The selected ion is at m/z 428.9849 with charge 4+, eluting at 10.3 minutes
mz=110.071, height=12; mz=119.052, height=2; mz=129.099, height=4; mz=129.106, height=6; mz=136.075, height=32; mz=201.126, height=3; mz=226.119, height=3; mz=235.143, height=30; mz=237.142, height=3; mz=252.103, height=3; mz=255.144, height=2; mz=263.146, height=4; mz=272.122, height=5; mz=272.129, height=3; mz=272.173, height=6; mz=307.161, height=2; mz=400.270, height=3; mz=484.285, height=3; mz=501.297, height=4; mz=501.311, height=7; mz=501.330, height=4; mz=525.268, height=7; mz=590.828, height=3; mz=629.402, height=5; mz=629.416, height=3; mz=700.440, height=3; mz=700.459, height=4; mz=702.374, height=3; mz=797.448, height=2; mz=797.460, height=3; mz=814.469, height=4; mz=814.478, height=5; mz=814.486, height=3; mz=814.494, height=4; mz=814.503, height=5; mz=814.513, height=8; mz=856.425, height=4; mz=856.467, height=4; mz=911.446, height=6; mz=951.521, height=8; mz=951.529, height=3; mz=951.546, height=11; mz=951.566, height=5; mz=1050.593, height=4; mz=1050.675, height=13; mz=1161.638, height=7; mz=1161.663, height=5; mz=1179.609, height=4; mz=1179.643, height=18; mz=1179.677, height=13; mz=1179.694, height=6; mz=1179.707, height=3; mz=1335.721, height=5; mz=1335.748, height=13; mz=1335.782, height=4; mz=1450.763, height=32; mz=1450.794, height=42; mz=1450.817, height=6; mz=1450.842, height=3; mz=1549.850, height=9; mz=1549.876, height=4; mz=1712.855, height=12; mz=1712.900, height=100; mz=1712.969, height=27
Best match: YVDGVEVHNAKTKPR
Assignment confidence: 99%
Mods: none | Formula: C75H121N23O23 | Mass error: +5.8 ppm | Explained intensity: 54% | Cleavages seen: 12 of 14 | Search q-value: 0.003 | Neutral mass: 1711.910 Da | Residues whose order the peaks leave open: G4-V5, P14-R15
What each peak is:
mz=110.071, height=12, ann=immonium H; mz=119.052, height=2, ann=none; mz=129.099, height=4, ann=none; mz=129.106, height=6, ann=none; mz=136.075, height=32, ann=immonium Y; mz=201.126, height=3, ann=none; mz=226.119, height=3, ann=none; mz=235.143, height=30, ann=a2; mz=237.142, height=3, ann=none; mz=252.103, height=3, ann=none; mz=255.144, height=2, ann=y2-NH3; mz=263.146, height=4, ann=b2; mz=272.122, height=5, ann=internal VDG; mz=272.129, height=3, ann=none; mz=272.173, height=6, ann=y2; mz=307.161, height=2, ann=none; mz=400.270, height=3, ann=y3; mz=484.285, height=3, ann=y4-NH3; mz=501.297, height=4, ann=none; mz=501.311, height=7, ann=y4; mz=501.330, height=4, ann=none; mz=525.268, height=7, ann=none; mz=590.828, height=3, ann=none; mz=629.402, height=5, ann=none; mz=629.416, height=3, ann=y5; mz=700.440, height=3, ann=y6; mz=700.459, height=4, ann=none; mz=702.374, height=3, ann=none; mz=797.448, height=2, ann=none; mz=797.460, height=3, ann=y7-NH3; mz=814.469, height=4, ann=none; mz=814.478, height=5, ann=none; mz=814.486, height=3, ann=y7; mz=814.494, height=4, ann=none; mz=814.503, height=5, ann=none; mz=814.513, height=8, ann=none; mz=856.425, height=4, ann=none; mz=856.467, height=4, ann=none; mz=911.446, height=6, ann=none; mz=951.521, height=8, ann=none; mz=951.529, height=3, ann=none; mz=951.546, height=11, ann=y8; mz=951.566, height=5, ann=none; mz=1050.593, height=4, ann=y9; mz=1050.675, height=13, ann=none; mz=1161.638, height=7, ann=y10-H2O; mz=1161.663, height=5, ann=none; mz=1179.609, height=4, ann=none; mz=1179.643, height=18, ann=y10; mz=1179.677, height=13, ann=none; mz=1179.694, height=6, ann=none; mz=1179.707, height=3, ann=none; mz=1335.721, height=5, ann=none; mz=1335.748, height=13, ann=y12; mz=1335.782, height=4, ann=none; mz=1450.763, height=32, ann=y13; mz=1450.794, height=42, ann=none; mz=1450.817, height=6, ann=none; mz=1450.842, height=3, ann=none; mz=1549.850, height=9, ann=y14; mz=1549.876, height=4, ann=none; mz=1712.855, height=12, ann=none; mz=1712.900, height=100, ann=p; mz=1712.969, height=27, ann=none

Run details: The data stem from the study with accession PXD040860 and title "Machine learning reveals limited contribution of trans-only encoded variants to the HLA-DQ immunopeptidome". The biological material was derived from Homo sapiens. Recorded for this sample: run type: fraction series; strain: IHW09075; material: HLA-homozygous B lymphoblastoid cells; medium: RPMI with 15% fetal bovine serum and sodium pyruvate; extract: HLA-DQ-bound peptides (SPVL3 antibody affinity eluate); fraction: RP-HPLC fraction 16. The workflow contained no protease digestion step. Run on TripleTOF 5600.